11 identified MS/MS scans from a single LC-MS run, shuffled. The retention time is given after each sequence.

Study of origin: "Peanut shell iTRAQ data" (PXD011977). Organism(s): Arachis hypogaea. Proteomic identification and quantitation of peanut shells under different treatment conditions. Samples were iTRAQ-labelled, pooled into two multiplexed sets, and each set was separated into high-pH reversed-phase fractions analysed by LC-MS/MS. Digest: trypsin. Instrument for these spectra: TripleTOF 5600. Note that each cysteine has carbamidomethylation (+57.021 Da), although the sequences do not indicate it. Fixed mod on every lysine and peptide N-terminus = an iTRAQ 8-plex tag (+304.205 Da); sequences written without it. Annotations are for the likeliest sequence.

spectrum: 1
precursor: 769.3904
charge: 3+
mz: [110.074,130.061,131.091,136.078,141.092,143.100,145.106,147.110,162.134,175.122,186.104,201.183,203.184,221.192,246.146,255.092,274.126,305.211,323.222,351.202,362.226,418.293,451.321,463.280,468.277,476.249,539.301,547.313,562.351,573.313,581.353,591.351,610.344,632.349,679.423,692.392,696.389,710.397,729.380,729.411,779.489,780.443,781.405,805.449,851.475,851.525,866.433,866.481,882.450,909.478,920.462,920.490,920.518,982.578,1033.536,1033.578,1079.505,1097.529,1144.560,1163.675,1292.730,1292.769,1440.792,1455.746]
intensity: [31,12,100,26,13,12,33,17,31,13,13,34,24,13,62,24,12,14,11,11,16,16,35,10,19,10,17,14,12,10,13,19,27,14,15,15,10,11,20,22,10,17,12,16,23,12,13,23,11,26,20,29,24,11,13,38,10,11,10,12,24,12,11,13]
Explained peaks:
175.122 y1 +R
632.349 y6
729.411 y7 +P
866.481 y8 +H
1144.560 y10 +YD
1455.746 y13 +PTL
468.277 b1 +Y
539.301 b2 +A
610.344 b3 +A
780.443 b5 +LG
851.475 b6 +A
1440.792 b11
866.433 b14^2 +HPG
351.202 PGPV internal
110.074 imm. H
136.078 imm. Y
305.211 tag ion
Call: YAALGAPTLYDHPGPVFGR (high, 99%)
Retention time: 31.7 min

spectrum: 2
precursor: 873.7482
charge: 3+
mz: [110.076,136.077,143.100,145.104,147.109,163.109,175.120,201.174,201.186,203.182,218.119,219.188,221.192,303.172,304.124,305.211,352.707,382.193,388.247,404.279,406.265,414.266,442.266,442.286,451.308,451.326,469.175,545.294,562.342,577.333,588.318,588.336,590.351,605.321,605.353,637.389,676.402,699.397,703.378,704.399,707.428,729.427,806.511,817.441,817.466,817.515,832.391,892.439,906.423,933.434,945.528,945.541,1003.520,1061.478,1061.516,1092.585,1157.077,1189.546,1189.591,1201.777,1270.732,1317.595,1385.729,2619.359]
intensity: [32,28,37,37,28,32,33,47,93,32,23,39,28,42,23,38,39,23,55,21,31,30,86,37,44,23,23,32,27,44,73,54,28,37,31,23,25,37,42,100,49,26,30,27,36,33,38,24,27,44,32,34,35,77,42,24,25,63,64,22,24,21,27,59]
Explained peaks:
175.120 y1 +R
588.318 y4 +WNL
703.378 y5 +D
832.391 y6 +E
933.434 y7 +T
1061.516 y9 +GA
1189.546 y11 +GA
1317.595 y12 +Q
442.266 b1 +H
605.321 b2 +Y
303.172 b2^2
704.399 b3 +V
352.707 b3^2
817.466 b4 +I
945.541 b5 +Q
414.266 a1
577.333 a2
676.402 a3
136.077 imm. Y
305.211 tag ion
Call: HYVIQAGDNQGAGATEDWNLR (high, 99%)
Retention time: 19.5 min

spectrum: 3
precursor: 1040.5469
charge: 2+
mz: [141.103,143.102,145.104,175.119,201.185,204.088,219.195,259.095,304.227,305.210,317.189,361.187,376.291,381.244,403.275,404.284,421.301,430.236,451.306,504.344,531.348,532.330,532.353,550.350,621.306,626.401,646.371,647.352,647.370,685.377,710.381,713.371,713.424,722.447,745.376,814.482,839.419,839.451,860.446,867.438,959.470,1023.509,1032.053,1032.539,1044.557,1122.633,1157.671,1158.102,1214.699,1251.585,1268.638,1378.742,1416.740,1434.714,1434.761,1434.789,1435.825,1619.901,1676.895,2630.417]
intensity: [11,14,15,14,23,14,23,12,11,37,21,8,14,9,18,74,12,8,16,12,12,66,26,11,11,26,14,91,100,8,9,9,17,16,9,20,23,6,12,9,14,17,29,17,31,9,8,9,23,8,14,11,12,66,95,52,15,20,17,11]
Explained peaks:
175.119 y1 +R
317.189 y3 +AA
626.401 y6 +PVI
713.424 y7 +S
814.482 y8 +T
1044.557 y10 +TE
1157.671 y11 +L
1214.699 y12 +G
1434.761 y14 +GY
1676.895 y16 +QN
404.284 b1 +V
532.330 b2 +Q
646.371 b3 +N
1416.740 y14-18
685.377 b4-18
376.291 a1
504.344 a2
1032.053 precursor-17^2
381.244 PVIA internal
305.210 tag ion
1032.539 precursor-17^2 iso1
Call: VQNGYGLTETSPVIAAR (high, 99%)
Retention time: 21.7 min

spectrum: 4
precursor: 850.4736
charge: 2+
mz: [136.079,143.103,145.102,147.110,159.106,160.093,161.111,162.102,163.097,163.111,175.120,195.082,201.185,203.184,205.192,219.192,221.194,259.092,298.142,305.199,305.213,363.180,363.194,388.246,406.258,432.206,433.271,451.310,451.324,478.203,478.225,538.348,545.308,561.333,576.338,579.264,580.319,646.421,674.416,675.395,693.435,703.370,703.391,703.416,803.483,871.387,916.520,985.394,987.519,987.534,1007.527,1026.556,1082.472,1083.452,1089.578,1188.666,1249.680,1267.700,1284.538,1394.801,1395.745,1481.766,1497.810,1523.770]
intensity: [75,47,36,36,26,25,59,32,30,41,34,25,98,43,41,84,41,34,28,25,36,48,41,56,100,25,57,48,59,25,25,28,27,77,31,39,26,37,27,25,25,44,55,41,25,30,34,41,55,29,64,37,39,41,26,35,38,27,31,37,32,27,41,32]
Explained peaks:
451.324 y1 +K
693.435 y3 +LE
1026.556 y6 +FAD
1267.700 y8 +QI
433.271 b1 +Q
561.333 b2 +Q
674.416 b3 +I
1007.527 b6 +FAD
1249.680 b8 +LE
803.483 b4-18
646.421 a3
305.213 tag ion
Call: QQIFADLEK (high, 99%)
Retention time: 28.2 min

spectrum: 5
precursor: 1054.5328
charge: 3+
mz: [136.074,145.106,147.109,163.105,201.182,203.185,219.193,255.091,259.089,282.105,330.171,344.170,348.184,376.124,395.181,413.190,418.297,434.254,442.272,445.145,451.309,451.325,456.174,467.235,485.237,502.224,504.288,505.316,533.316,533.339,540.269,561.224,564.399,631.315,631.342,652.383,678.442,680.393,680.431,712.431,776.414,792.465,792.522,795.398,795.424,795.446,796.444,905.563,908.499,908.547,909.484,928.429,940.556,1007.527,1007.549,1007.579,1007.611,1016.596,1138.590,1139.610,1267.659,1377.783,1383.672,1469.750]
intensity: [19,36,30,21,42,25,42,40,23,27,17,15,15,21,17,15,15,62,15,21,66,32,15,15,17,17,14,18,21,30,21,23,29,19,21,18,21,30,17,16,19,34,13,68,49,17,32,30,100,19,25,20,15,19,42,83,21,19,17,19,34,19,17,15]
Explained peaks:
451.325 y1 +K
564.399 y2 +L
678.442 y3 +N
792.465 y4 +N
905.563 y5 +L
1377.783 y9
434.254 b1 +E
533.316 b2 +V
680.393 b3 +F
795.424 b4 +D
908.499 b5 +L
1007.579 b6 +V
1138.590 b7 +M
1267.659 b8 +E
1469.750 b10 +DS
1016.596 y6-17
505.316 a2
652.383 a3
485.237 NEQL internal
1139.610 b7 iso1
Call: EVFDLVMEDSVSETNEQLNNLK (high, 99%)
Retention time: 54.0 min

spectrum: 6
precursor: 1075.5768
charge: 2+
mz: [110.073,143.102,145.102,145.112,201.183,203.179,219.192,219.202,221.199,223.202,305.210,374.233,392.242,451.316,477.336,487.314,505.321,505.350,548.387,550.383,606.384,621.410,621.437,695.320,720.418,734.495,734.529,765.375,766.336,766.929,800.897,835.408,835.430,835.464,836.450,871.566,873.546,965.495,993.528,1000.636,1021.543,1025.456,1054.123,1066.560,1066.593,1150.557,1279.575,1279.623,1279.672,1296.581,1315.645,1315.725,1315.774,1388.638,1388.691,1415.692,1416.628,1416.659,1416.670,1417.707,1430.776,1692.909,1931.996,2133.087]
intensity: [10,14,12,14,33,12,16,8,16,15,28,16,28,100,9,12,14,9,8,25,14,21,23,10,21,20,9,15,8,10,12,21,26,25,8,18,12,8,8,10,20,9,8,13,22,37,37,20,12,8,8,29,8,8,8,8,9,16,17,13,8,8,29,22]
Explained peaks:
451.316 y1 +K
550.383 y2 +V
621.437 y3 +A
734.495 y4 +L
871.566 y5 +H
1000.636 y6 +E
1315.725 y8 +WE
1430.776 y9 +D
392.242 b1 +S
505.321 b2 +L
606.384 b3 +T
720.418 b4 +N
835.430 b5 +D
1021.543 b6 +W
1150.557 b7 +E
1279.623 b8 +E
1416.670 b9 +H
765.375 b10^2 +L
800.897 b11^2 +A
487.314 b2-18
477.336 a2
993.528 a6
1066.593 precursor-18^2
110.073 imm. H
305.210 tag ion
Call: SLTNDWEEHLAVK (high, 99%)
Retention time: 23.9 min

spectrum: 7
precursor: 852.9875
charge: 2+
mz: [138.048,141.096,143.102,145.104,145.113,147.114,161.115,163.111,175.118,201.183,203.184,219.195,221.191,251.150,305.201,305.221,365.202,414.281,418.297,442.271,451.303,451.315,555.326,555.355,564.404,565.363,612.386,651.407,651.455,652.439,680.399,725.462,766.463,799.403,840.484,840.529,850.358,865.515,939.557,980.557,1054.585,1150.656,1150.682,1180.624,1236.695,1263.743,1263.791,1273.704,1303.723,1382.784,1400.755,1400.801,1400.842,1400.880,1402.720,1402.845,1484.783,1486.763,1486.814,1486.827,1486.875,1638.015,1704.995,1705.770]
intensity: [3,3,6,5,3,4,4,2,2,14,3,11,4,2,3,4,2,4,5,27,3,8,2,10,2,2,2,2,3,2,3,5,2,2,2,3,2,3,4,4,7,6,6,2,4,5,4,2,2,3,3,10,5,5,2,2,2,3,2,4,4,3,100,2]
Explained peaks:
451.315 y1 +K
564.404 y2 +L
865.515 y5 +TEA
980.557 y6 +D
1150.656 y8 +GI
1263.743 y9 +I
442.271 b1 +H
555.355 b2 +I
612.386 b3 +G
725.462 b4 +I
840.484 b5 +D
1236.695 b9-18
414.281 a1
1704.995 precursor
Call: HIGIDTEALK (high, 99%)
Retention time: 17.6 min

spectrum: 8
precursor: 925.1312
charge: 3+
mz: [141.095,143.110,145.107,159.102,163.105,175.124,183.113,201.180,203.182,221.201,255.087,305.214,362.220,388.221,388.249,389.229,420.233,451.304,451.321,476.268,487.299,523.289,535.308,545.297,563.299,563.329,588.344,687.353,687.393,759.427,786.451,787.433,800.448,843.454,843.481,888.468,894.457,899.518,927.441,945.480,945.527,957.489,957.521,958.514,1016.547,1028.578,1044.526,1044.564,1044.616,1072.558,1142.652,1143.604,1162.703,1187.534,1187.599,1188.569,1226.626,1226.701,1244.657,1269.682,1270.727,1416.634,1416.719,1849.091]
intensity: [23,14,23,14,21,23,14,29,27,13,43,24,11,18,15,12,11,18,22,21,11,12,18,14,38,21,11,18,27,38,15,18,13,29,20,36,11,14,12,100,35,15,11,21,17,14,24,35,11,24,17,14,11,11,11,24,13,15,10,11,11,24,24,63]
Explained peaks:
175.124 y1 +R
388.221 y3 +NV
487.299 y4 +V
588.344 y5 +T
786.451 y7 +PT
843.481 y8 +G
957.521 y9 +N
1072.558 y10 +D
1187.534 y11 +D
1416.634 y13 +TQ
362.220 b1 +G
476.268 b2 +N
563.299 b3 +S
759.427 b5 +PV
888.468 b6 +E
945.480 b7 +G
1044.564 b8 +V
1143.604 b9 +V
1244.657 b10 +T
545.297 b3-18
1226.701 b10-18
535.308 a3
305.214 tag ion
Call: GNSPVEGVVTLTQDDNGPTTVNVR (high, 99%)
Retention time: 27.3 min

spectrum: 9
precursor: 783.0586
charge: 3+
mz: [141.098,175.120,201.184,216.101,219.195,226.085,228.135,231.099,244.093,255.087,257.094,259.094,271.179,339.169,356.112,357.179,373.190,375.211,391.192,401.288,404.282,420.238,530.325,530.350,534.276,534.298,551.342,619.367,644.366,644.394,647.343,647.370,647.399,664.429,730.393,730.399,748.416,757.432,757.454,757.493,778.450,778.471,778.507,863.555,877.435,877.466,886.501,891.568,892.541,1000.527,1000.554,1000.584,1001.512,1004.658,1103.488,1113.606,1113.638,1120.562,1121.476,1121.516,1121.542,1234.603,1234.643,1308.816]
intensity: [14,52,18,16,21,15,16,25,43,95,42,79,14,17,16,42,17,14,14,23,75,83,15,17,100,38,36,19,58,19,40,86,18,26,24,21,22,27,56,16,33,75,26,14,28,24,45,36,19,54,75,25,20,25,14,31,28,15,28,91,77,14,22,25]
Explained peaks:
175.120 y1 +R
401.288 y3 +II
530.325 y4 +E
644.366 y5 +N
757.454 y6 +I
886.501 y7 +E
1000.554 y8 +N
1113.638 y9 +L
420.238 b1 +D
534.276 b2 +N
647.370 b3 +I
748.416 b4 +T
877.466 b5 +E
1121.516 b7 +ED
1234.603 b8 +L
271.179 y2-17
730.399 b4-18
1103.488 b7-18
619.367 a3
339.169 LNE-18 internal
357.179 LNE internal
Call: DNITEEDLLNEINEIIR (high, 99%)
Retention time: 57.9 min

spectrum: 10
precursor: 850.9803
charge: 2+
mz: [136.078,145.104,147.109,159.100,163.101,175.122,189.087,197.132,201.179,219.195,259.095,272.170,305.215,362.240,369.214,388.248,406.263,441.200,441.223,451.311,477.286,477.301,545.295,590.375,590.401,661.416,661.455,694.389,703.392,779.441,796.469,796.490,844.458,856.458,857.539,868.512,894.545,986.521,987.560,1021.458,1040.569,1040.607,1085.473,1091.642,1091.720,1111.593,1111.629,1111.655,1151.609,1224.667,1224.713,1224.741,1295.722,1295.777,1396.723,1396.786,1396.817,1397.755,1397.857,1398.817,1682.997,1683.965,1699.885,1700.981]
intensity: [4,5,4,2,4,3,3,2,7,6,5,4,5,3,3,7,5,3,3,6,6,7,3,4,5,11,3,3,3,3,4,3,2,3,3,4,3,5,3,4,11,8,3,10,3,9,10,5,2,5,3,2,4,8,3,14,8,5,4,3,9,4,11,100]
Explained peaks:
175.122 y1 +R
272.170 y2 +P
844.458 y7
1040.607 y9 +PV
1111.629 y10 +A
1224.713 y11 +I
1295.722 y12 +A
406.263 b1 +T
477.301 b2 +A
590.375 b3 +I
661.416 b4 +A
857.539 b6 +PV
1700.981 precursor
305.215 tag ion
Call: TAIAPVNPTFLPR (high, 99%)
Retention time: 27.2 min

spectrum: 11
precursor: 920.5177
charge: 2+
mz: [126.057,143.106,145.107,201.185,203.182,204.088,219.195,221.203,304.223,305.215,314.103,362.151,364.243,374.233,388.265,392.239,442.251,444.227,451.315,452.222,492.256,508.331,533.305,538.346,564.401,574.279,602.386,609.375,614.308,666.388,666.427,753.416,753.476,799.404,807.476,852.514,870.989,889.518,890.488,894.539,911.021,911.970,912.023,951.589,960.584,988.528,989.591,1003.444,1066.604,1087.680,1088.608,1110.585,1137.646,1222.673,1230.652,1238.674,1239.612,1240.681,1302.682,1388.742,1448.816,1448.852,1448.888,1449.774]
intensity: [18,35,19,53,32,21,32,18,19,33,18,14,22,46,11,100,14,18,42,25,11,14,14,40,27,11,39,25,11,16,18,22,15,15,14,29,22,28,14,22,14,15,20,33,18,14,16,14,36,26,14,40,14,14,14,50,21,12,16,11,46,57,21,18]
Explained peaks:
451.315 y1 +K
538.346 y2 +S
609.375 y3 +A
666.427 y4 +G
753.416 y5 +S
852.514 y6 +V
951.589 y7 +V
1066.604 y8 +D
1137.646 y9 +A
1238.674 y10 +T
1448.816 y12 +PI
392.239 b1 +S
602.386 b3 +PI
889.518 b6 +TAD
988.528 b7 +V
1302.682 b11
364.243 a1
912.023 precursor-17^2
305.215 tag ion
Call: SPITADVVSGASK (high, 99%)
Retention time: 15.6 min